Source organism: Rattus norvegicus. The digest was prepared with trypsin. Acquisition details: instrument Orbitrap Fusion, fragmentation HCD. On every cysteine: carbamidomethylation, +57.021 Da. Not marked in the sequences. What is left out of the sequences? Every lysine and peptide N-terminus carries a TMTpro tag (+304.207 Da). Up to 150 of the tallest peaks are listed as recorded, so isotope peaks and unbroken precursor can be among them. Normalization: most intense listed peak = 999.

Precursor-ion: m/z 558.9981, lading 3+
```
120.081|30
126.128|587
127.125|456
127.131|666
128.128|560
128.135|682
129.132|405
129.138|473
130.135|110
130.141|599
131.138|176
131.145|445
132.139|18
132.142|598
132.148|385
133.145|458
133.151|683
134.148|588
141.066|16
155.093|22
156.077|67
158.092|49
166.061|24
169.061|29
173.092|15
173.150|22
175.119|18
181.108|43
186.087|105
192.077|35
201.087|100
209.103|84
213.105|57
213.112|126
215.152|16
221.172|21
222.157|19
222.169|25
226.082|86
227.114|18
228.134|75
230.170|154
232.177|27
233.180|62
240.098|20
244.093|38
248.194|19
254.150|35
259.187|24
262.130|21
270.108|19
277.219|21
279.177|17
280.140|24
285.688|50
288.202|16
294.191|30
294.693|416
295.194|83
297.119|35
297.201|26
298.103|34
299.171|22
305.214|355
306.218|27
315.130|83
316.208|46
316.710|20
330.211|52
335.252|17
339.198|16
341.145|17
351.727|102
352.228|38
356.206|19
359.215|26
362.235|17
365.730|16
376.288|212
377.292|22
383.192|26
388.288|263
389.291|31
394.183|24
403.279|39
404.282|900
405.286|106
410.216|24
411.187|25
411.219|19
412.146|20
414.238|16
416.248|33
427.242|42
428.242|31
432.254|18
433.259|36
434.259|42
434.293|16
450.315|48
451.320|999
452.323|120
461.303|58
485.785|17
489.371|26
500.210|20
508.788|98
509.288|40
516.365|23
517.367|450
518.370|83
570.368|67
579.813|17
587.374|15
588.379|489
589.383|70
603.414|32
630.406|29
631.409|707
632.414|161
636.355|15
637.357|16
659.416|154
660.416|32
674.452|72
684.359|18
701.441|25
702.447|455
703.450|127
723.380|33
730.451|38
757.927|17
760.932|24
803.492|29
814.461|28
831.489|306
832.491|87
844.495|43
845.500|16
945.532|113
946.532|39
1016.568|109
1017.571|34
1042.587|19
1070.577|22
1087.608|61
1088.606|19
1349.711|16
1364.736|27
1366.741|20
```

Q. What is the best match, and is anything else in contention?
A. VINAENAAHK
Confidence: 0.99

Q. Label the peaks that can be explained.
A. 451.320 -> y(1), 588.379 -> y(2), 294.693 -> y(2)²⁺, 659.416 -> y(3), 330.211 -> y(3)²⁺, 730.451 -> y(4), 365.730 -> y(4)²⁺, 844.495 -> y(5), 579.813 -> y(8)²⁺, 636.355 -> y(9)²⁺, 404.282 -> b(1), 517.367 -> b(2), 631.409 -> b(3), 702.447 -> b(4), 831.489 -> b(5), 945.532 -> b(6), 1016.568 -> b(7), 1087.608 -> b(8), 434.293 -> y(1)-NH3, 570.368 -> y(2)-H2O, 414.238 -> y(5)-NH3²⁺, 814.461 -> b(5)-NH3, 1070.577 -> b(8)-NH3, 376.288 -> a(1), 489.371 -> a(2), 603.414 -> a(3), 674.452 -> a(4), 803.492 -> a(5), 158.092 -> internal-NA-CO, 173.092 -> internal-AE-CO, 181.108 -> internal-AH-CO, 186.087 -> internal-NA, 201.087 -> internal-AE, 209.103 -> internal-AH, 226.082 -> internal-EN-H2O, 228.134 -> internal-IN, 244.093 -> internal-EN, 280.140 -> internal-AAH, 297.119 -> internal-NAE-H2O, 299.171 -> internal-INA, 315.130 -> internal-NAE, 394.183 -> internal-NAAH, 305.214 -> whole tag, 126.128 -> reporter ion, 127.125 -> reporter ion, 127.131 -> reporter ion, 128.128 -> reporter ion, 128.135 -> reporter ion, 129.132 -> reporter ion, 129.138 -> reporter ion, 130.135 -> reporter ion, 130.141 -> reporter ion, 131.138 -> reporter ion, 131.145 -> reporter ion, 132.139 -> reporter ion, 132.142 -> reporter ion, 132.148 -> reporter ion, 133.145 -> reporter ion, 133.151 -> reporter ion, 134.148 -> reporter ion, 295.194 -> y(2)²⁺ M+1, 306.218 -> whole tag M+1, 377.292 -> a(1) M+1, 405.286 -> b(1) M+1, 452.323 -> y(1) M+1, 518.370 -> b(2) M+1, 589.383 -> y(2) M+1, 632.414 -> b(3) M+1, 660.416 -> y(3) M+1, 703.450 -> b(4) M+1, 832.491 -> b(5) M+1, 845.500 -> y(5) M+1, 946.532 -> b(6) M+1, 1017.571 -> b(7) M+1, 1088.606 -> b(8) M+1

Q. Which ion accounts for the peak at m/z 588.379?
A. The ion observed at m/z 588.379 is y(2). It represents the last 2 residues (HK), charge 1+.

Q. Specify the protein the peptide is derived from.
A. Signal-induced proliferation-associated 1-like protein 1 (Sipa1l1, O35412), residues 827 to 836; it is shared, with other genes numbering 3.

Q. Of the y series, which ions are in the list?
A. y1, y2, y3, y4, y5, y8 and y9.